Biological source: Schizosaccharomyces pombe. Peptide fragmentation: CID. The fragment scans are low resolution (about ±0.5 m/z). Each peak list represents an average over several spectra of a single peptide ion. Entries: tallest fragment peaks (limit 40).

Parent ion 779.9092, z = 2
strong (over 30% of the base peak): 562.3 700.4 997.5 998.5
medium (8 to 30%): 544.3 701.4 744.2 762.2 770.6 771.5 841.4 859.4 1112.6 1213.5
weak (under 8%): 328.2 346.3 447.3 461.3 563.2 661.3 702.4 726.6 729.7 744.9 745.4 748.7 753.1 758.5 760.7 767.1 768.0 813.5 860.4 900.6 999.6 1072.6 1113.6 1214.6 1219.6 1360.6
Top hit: TPFTDPSIPSLVER
Posterior probability: 99%
Runners-up: none
Modified residues: none; Calculated monoisotopic mass: 1557.8039 Da; Bonds covered: 7 of 13; From protein: Nucleoporin nup82 (nup82, Q9P382); Position in protein: 591-604; Order not fixed by the main ion series: T1-P2, P9-R14
Fragment annotation:
  700.4 y6
  813.5 y7
  900.6 y8
  997.5 y9
  1112.6 y10
  1213.5 y11
  1360.6 y12
  346.3 b3
  447.3 b4
  562.3 b5
  859.4 b8
  328.2 b3-H2O
  544.3 b5-H2O
  841.4 b8-H2O
  563.2 b5 M+1
  701.4 y6 M+1
  860.4 b8 M+1
  998.5 y9 M+1
  1113.6 y10 M+1
  1214.6 y11 M+1